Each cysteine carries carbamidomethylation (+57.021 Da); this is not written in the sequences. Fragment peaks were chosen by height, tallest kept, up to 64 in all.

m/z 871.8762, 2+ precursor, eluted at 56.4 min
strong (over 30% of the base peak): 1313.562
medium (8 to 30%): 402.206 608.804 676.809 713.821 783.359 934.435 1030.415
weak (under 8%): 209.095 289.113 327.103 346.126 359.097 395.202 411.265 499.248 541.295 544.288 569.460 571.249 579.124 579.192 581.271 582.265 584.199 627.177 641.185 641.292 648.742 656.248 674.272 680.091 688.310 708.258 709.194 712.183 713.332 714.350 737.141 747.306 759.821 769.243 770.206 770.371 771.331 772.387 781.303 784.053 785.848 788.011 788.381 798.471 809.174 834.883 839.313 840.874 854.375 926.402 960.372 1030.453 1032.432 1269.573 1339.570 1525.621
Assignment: SDNLPWCSTTADYGR
Conf.: highly likely
Elemental formula: C73H107N21O27S | Error: +0.7 ppm | Intensity explained: 39% | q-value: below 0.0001 | Observed mass: 1741.738 Da | Order not shown by the fragments: S1-N3, P5-W6, C7-S8, A11-D12, Y13-R15
Matched peaks:
m/z 395.202: y3 +YGR
m/z 581.271: y5 +AD
m/z 783.359: y7 +TT
m/z 1030.415: y9 +CS
m/z 1313.562: y11 +PW
m/z 713.821: y12²⁺ +L
m/z 713.332: b6
m/z 960.372: b8 +CS
m/z 289.113: a3

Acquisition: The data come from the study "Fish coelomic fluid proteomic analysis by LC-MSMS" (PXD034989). Protein cleavage by trypsin. Run on timsTOF Pro.